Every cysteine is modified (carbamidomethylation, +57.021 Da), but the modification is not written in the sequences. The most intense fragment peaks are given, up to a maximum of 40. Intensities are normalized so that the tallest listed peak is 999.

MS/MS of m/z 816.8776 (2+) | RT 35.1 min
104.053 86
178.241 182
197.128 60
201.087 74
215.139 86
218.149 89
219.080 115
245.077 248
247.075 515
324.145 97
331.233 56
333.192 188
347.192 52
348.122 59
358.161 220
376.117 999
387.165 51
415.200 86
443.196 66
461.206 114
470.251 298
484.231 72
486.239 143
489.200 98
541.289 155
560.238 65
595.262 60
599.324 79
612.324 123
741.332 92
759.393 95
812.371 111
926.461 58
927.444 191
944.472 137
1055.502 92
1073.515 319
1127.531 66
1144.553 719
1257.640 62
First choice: MDEIAEQGFAAHWK
Estimated confidence: 0.99
Mods: none
Elemental formula: C73H105N19O22S
Monoisotopic mass: 1631.7402 Da
Precursor mass error: +0.3 ppm
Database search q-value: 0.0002
Marked peaks: 376.12 b3, 1144.55 y10, 247.08 b2, 1073.52 y9, 470.25 y3, 245.08 internal DE, 358.16 internal DEI, 927.44 y8-NH3, 333.19 y2, 541.29 y4, 944.47 y8, 612.32 y5, 219.08 a2, 461.21 a4, 489.20 b4, 324.15 internal HW, 759.39 y6, 1055.50 y9-H2O, 104.05 immonium M, 201.09 internal AE, 1127.53 y10-NH3, 560.24 b5, 1257.64 y11, 348.12 a3

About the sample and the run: The sample is from Prevotella intermedia ATCC 25611 = DSM 20706. Sample conditions: strain: ATCC 25611. Digestion of the proteins employed trypsin. Which instrument and fragmentation? Orbitrap Fusion Lumos and HCD.